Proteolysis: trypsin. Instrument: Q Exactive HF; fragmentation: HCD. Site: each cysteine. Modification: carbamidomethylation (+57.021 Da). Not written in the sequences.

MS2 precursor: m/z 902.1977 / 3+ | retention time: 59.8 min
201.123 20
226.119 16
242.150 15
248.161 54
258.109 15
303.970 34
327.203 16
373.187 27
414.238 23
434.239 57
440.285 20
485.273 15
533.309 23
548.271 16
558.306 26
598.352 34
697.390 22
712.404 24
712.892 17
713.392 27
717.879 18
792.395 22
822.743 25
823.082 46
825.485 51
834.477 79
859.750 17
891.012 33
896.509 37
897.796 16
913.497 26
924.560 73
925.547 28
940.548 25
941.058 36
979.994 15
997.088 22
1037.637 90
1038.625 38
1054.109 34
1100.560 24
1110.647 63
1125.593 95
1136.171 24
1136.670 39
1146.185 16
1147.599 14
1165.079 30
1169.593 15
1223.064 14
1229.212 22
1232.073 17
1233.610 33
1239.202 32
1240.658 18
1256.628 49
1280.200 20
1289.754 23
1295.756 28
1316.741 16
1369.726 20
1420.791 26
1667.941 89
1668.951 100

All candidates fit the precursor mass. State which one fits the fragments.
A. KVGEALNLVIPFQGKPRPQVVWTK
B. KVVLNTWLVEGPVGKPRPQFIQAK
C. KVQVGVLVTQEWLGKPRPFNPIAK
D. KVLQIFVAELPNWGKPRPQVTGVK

A. The b and y ions that match come to 22 for A, 1 for B, 2 for C and 1 for D.

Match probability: 0.99
Labelled peaks: internal PQ 226.119, y2 248.161, internal GEA 258.109, internal NLV 327.203, internal PFQ 373.187, b4 414.238, y3 434.239, internal LNLV 440.285, b5 485.273, y4 533.309, internal PFQGK 558.306, b6 598.352, b7 712.404, b8 825.485, y14^2 834.477, y15^2 891.012, precursor-NH3^3 896.509, b9 924.560, y16^2 940.548, y16^2 iso1 941.058, y17^2 997.088, b10 1037.637, y18^2 1054.109, y9 1110.647, b21^2 1136.171, b21^2 iso1 1136.670, y20^2 1146.185, b22^2 1229.212, y22^2 1239.202, y11 1295.756, y14 1667.941, y14 iso1 1668.951